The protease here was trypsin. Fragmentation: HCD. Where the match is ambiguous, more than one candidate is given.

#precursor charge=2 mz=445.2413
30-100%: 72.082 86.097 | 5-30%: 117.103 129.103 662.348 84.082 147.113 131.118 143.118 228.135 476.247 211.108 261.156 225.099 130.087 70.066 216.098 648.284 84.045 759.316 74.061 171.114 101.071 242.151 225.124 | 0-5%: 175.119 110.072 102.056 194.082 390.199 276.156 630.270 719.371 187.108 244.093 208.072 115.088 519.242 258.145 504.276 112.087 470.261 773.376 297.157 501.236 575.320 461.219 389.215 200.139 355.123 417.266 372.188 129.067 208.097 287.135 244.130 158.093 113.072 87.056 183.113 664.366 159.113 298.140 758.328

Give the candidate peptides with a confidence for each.
VQSVSQNK (99%)

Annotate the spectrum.
147.113 [y1], 261.156 [y2], 389.215 [y3], 476.247 [y4], 575.320 [y5], 662.348 [y6], 228.135 [b2], 129.103 [y1-H2O], 130.087 [y1-NH3], 244.130 [y2-NH3], 372.188 [y3-NH3], 773.376 [y7-NH3], 211.108 [b2-NH3], 297.157 [b3-H2O], 298.140 [b3-NH3], 200.139 [a2], 72.082 [imm(V)], 84.045 [imm(Q-NH3)], 84.082 [imm(K-NH3)], 87.056 [imm(N)], 101.071 [imm(Q)]

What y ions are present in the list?
y1, y2, y3, y4, y5 and y6.

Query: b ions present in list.
b2.

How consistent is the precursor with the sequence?
The calculated m/z equals 445.2405; accordingly, the error equals +1.7 ppm.

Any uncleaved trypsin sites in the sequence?
Count: 0.